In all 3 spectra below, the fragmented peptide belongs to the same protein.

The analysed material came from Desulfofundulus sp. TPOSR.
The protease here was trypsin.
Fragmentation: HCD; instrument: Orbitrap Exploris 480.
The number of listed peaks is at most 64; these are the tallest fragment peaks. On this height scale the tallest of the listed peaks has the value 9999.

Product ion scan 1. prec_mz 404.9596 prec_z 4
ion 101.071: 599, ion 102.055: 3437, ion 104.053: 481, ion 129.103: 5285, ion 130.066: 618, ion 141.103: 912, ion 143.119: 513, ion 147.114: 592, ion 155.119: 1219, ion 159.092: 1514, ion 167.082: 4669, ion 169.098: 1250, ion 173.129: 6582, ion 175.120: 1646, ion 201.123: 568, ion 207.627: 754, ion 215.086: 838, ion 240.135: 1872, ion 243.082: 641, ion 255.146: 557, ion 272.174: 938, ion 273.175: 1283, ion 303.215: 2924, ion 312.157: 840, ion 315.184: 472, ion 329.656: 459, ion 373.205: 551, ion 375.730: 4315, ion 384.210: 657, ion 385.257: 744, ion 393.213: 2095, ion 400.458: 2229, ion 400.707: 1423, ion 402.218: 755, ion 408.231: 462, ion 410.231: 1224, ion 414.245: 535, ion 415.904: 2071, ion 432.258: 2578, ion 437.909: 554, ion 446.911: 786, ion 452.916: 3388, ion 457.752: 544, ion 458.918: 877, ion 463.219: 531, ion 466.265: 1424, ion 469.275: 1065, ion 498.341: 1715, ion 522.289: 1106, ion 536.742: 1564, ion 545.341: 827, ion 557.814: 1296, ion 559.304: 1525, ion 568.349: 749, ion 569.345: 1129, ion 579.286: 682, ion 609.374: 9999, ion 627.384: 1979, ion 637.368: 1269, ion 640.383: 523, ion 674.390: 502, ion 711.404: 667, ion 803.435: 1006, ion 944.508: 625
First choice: (pyro)-QMEKWKEELEKR - confident, 99%
Fragment matches:
ion 101.071: 599 imm Q, ion 102.055: 3437 imm E, ion 104.053: 481 imm M, ion 129.103: 5285 unknown, ion 130.066: 618 unknown, ion 141.103: 912 unknown, ion 143.119: 513 unknown, ion 147.114: 592 unknown, ion 155.119: 1219 unknown, ion 159.092: 1514 imm W, ion 167.082: 4669 unknown, ion 169.098: 1250 unknown, ion 173.129: 6582 unknown, ion 175.120: 1646 y1, ion 201.123: 568 unknown, ion 207.627: 754 y3-18^2+, ion 215.086: 838 a2, ion 240.135: 1872 unknown, ion 243.082: 641 b2, ion 255.146: 557 unknown, ion 272.174: 938 unknown, ion 273.175: 1283 y4^2+, ion 303.215: 2924 y2, ion 312.157: 840 unknown, ion 315.184: 472 unknown, ion 329.656: 459 unknown, ion 373.205: 551 y8^3+, ion 375.730: 4315 unknown, ion 384.210: 657 unknown, ion 385.257: 744 unknown, ion 393.213: 2095 y6-18^2+, ion 400.458: 2229 precursor-18^4+, ion 400.707: 1423 precursor-17^4+, ion 402.218: 755 y6^2+, ion 408.231: 462 unknown, ion 410.231: 1224 unknown, ion 414.245: 535 y3-18, ion 415.904: 2071 y9^3+, ion 432.258: 2578 y3, ion 437.909: 554 unknown, ion 446.911: 786 unknown, ion 452.916: 3388 unknown, ion 457.752: 544 y7-17^2+, ion 458.918: 877 y10^3+, ion 463.219: 531 b7-18^2+, ion 466.265: 1424 y7^2+, ion 469.275: 1065 unknown, ion 498.341: 1715 unknown, ion 522.289: 1106 unknown, ion 536.742: 1564 b8^2+, ion 545.341: 827 y4, ion 557.814: 1296 unknown, ion 559.304: 1525 y8^2+, ion 568.349: 749 unknown, ion 569.345: 1129 unknown, ion 579.286: 682 unknown, ion 609.374: 9999 unknown, ion 627.384: 1979 unknown, ion 637.368: 1269 unknown, ion 640.383: 523 unknown, ion 674.390: 502 y5, ion 711.404: 667 unknown, ion 803.435: 1006 y6, ion 944.508: 625 unknown

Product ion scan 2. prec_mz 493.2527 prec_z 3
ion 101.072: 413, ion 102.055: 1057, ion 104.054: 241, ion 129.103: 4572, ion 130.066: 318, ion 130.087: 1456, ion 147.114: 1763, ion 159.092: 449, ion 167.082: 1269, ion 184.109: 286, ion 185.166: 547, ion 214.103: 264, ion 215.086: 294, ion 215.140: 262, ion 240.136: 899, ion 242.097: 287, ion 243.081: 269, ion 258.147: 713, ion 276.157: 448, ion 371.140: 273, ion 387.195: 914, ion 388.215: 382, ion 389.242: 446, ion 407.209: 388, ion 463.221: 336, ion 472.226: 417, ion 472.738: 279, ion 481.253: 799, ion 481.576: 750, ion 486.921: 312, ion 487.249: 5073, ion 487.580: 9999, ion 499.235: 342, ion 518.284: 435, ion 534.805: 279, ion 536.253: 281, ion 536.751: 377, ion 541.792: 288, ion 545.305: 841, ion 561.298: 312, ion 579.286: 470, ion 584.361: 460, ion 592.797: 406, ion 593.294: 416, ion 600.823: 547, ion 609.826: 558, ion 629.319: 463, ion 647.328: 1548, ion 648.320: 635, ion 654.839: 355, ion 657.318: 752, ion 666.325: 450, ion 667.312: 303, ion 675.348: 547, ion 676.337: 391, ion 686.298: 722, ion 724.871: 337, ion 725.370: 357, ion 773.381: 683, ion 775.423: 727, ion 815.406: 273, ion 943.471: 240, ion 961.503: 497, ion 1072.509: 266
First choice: QMEKWKEELEK - confident, 99%
Fragment matches:
ion 101.072: 413 a1, ion 102.055: 1057 imm E, ion 104.054: 241 imm M, ion 129.103: 4572 y1-18, ion 130.066: 318 unknown, ion 130.087: 1456 y1-17, ion 147.114: 1763 y1, ion 159.092: 449 imm W, ion 167.082: 1269 unknown, ion 184.109: 286 unknown, ion 185.166: 547 unknown, ion 214.103: 264 unknown, ion 215.086: 294 unknown, ion 215.140: 262 unknown, ion 240.136: 899 unknown, ion 242.097: 287 b2-18, ion 243.081: 269 b2-17, ion 258.147: 713 y2-18, ion 276.157: 448 y2, ion 371.140: 273 b3-18, ion 387.195: 914 unknown, ion 388.215: 382 y6^2+, ion 389.242: 446 y3, ion 407.209: 388 b6-18^2+, ion 463.221: 336 unknown, ion 472.226: 417 b7-17^2+, ion 472.738: 279 y7-17^2+, ion 481.253: 799 y7^2+, ion 481.576: 750 unknown, ion 486.921: 312 unknown, ion 487.249: 5073 precursor-18^3+, ion 487.580: 9999 precursor-17^3+, ion 499.235: 342 b4-18, ion 518.284: 435 y4, ion 534.805: 279 unknown, ion 536.253: 281 b8-18^2+, ion 536.751: 377 b8-17^2+, ion 541.792: 288 unknown, ion 545.305: 841 y8^2+, ion 561.298: 312 unknown, ion 579.286: 470 unknown, ion 584.361: 460 unknown, ion 592.797: 406 b9-18^2+, ion 593.294: 416 b9-17^2+, ion 600.823: 547 y9-18^2+, ion 609.826: 558 y9^2+, ion 629.319: 463 y5-18, ion 647.328: 1548 y5, ion 648.320: 635 unknown, ion 654.839: 355 unknown, ion 657.318: 752 b10-18^2+, ion 666.325: 450 b10^2+, ion 667.312: 303 unknown, ion 675.348: 547 y10^2+, ion 676.337: 391 unknown, ion 686.298: 722 b5-17, ion 724.871: 337 unknown, ion 725.370: 357 unknown, ion 773.381: 683 unknown, ion 775.423: 727 y6, ion 815.406: 273 unknown, ion 943.471: 240 unknown, ion 961.503: 497 y7, ion 1072.509: 266 unknown

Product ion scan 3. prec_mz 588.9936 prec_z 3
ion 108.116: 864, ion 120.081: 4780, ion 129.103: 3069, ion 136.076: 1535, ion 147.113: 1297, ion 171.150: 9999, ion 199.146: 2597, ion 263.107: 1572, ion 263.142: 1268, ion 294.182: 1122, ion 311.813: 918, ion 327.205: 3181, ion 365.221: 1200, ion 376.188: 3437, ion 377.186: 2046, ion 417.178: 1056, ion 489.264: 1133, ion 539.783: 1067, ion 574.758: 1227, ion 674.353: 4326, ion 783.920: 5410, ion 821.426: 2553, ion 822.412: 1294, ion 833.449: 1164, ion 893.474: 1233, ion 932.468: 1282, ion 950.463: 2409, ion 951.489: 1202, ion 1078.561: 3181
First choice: VVFDLIKEFPPDAFK - confident, 99%
Fragment matches:
ion 108.116: 864 unknown, ion 120.081: 4780 imm F, ion 129.103: 3069 y1-18, ion 136.076: 1535 unknown, ion 147.113: 1297 y1, ion 171.150: 9999 a2, ion 199.146: 2597 b2, ion 263.107: 1572 unknown, ion 263.142: 1268 unknown, ion 294.182: 1122 y2, ion 311.813: 918 unknown, ion 327.205: 3181 unknown, ion 365.221: 1200 y3, ion 376.188: 3437 internal FDL, ion 377.186: 2046 unknown, ion 417.178: 1056 unknown, ion 489.264: 1133 unknown, ion 539.783: 1067 y9^2+, ion 574.758: 1227 unknown, ion 674.353: 4326 y6, ion 783.920: 5410 y13^2+, ion 821.426: 2553 y7, ion 822.412: 1294 unknown, ion 833.449: 1164 y14^2+, ion 893.474: 1233 unknown, ion 932.468: 1282 y8-18, ion 950.463: 2409 y8, ion 951.489: 1202 unknown, ion 1078.561: 3181 y9

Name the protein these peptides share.
TRAP-type C4-dicarboxylate transport system, substrate-binding protein (SAMN02745219_00230, A0A1M6APT6, Desulfofundulus thermosubterraneus).

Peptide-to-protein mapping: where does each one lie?
QMEKWKEELEK (60-70), QMEKWKEELEKR (60-71), VVFDLIKEFPPDAFK (136-150).

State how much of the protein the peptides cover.
Coverage 8% (27/352 residues).